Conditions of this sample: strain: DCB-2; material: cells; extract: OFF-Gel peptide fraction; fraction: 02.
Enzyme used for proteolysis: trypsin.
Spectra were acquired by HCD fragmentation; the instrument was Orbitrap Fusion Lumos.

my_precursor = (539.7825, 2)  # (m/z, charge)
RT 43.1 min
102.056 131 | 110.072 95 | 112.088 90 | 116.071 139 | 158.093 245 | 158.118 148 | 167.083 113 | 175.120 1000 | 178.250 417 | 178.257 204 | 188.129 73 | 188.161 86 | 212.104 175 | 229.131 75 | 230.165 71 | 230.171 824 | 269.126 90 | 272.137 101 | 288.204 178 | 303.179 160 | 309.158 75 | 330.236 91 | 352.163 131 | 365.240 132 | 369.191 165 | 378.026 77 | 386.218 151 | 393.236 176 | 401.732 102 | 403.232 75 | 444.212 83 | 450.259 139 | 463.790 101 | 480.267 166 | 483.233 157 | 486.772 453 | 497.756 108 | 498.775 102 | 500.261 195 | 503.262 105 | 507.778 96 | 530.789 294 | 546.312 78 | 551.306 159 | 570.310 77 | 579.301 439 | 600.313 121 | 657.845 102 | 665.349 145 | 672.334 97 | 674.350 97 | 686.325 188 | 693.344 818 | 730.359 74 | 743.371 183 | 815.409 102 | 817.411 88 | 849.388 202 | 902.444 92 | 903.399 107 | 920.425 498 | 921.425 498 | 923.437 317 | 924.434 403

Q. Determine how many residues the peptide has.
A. The peptide is 7 residues long.

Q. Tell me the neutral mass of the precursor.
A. 1077.550 Da; that is (m/z − 1.00728) times 2.

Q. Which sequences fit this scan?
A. [+229.1629]-YGENPNR, probability 95%

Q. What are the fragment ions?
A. {"E immonium": 102.056, "R-NH3 immonium": 112.088, "y1-NH3": 158.093, "y1": 175.120, "whole tag": 230.171, "y2-NH3": 272.137, "a1": 365.240, "y3-NH3": 369.191, "y3": 386.218, "b1": 393.236, "b2": 450.259, "y4-NH3": 483.233, "y4": 500.261, "a3": 551.306, "b3": 579.301, "a4": 665.349, "y6": 686.325, "b4": 693.344}

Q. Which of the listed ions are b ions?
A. b1, b2, b3 and b4.

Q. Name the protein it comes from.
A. Glycine--tRNA ligase alpha subunit (glyQ, B8FUJ1), residues 64 to 70.